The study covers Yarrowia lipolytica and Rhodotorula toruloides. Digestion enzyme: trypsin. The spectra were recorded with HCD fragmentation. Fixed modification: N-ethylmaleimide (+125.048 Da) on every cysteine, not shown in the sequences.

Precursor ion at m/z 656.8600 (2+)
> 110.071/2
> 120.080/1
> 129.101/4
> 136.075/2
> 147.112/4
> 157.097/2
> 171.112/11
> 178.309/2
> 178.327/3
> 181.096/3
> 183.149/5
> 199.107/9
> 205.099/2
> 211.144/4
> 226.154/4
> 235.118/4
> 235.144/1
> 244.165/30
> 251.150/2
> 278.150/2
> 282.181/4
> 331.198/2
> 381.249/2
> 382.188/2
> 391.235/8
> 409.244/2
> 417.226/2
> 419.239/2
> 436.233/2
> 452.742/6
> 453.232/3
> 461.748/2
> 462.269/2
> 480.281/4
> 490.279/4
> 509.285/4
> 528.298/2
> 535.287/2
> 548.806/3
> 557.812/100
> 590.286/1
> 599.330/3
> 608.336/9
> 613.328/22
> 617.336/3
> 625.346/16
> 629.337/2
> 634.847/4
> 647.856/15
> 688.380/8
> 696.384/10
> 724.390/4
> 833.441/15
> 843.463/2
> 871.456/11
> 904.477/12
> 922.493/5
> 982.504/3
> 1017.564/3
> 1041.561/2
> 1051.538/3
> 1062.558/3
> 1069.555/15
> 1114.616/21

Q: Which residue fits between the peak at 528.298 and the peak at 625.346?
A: Subtraction gives 97.048, which matches the residue mass of proline (P) (97.053).

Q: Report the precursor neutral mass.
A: The calculation (m/z − 1.00728) × 2 returns 1311.705 Da.

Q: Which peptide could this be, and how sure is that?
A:
1) PTPLAHAPHFPK (very strong)

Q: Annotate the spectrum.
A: 147.112: y1; 244.165: y2; 391.235: y3; 528.298: y4; 625.346: y5; 696.384: y6; 833.441: y7; 417.226: y7²⁺; 904.477: y8; 452.742: y8²⁺; 1017.564: y9; 509.285: y9²⁺; 1114.616: y10; 557.812: y10²⁺; 608.336: y11²⁺; 199.107: b2; 409.244: b4; 480.281: b5; 617.336: b6; 688.380: b7; 922.493: b9; 461.748: b9²⁺; 1069.555: b10; 535.287: b10²⁺; 129.101: y1-H2O; 226.154: y2-H2O; 181.096: b2-H2O; 278.150: b3-H2O; 462.269: b5-H2O; 599.330: b6-H2O; 1051.538: b10-H2O; 171.112: a2; 381.249: a4; 1041.561: a10; 647.856: p-H2O²⁺; 183.149: int. PL-CO; 211.144: int. PL; 235.118: int. PH; 282.181: int. PLA; 382.188: int. PHF; 419.239: int. PLAH; 490.279: int. PLAHA; 110.071: imm(H); 120.080: imm(F)

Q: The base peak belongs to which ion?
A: The peak at m/z 557.812 belongs to y10²⁺, i.e. the last 10 residues (PLAHAPHFPK), charge 2+.